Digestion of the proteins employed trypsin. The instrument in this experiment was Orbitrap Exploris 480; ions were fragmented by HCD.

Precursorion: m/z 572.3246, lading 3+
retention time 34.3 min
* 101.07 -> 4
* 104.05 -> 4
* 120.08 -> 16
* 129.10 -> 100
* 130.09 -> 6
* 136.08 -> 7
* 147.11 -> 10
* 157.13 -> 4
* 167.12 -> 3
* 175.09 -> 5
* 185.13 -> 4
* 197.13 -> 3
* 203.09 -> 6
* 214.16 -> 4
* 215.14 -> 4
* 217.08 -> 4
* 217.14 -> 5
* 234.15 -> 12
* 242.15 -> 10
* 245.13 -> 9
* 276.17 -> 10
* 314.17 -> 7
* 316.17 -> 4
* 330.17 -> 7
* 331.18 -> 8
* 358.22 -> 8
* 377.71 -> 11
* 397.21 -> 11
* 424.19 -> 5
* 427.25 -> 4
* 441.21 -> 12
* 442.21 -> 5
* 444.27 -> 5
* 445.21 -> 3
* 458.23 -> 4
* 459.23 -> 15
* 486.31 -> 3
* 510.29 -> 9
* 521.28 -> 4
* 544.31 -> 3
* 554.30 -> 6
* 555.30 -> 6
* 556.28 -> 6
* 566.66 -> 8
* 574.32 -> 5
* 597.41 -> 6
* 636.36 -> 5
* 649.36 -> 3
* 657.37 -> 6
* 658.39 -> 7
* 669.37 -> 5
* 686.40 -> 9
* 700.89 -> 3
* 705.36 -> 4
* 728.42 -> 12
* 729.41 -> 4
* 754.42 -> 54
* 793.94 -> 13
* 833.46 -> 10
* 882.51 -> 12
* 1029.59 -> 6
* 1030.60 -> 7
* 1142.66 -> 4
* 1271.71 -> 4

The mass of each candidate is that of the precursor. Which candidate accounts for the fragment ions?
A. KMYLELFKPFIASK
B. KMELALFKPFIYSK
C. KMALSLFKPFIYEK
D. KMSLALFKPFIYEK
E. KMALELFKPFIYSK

E.

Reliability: strong
Peaks accounted for:
  147.11 y1
  234.15 y2
  397.21 y3
  510.29 y4
  657.37 y5
  754.42 y6
  377.71 y6++
  882.51 y7
  1029.59 y8
  1142.66 y9
  1271.71 y10
  636.36 y10++
  728.42 y12++
  793.94 y13++
  331.18 b3
  444.27 b4
  686.40 b6
  833.46 b7
  129.10 y1-H2O
  130.09 y1-NH3
  555.30 b5-H2O
  556.28 b5-NH3
  669.37 b6-NH3
  566.66 parent-NH3+++
  157.13 internal AL-CO
  175.09 internal MA-CO
  185.13 internal AL
  203.09 internal MA
  217.14 internal PF-CO
  245.13 internal PF
  276.17 internal FK
  314.17 internal ALE
  316.17 internal MAL
  358.22 internal PFI
  427.25 internal ALEL
  445.21 internal MALE
  486.31 internal LFKP
  521.28 internal PFIY
  104.05 immonium M
  120.08 immonium F
  136.08 immonium Y
  1030.60 y8 isotope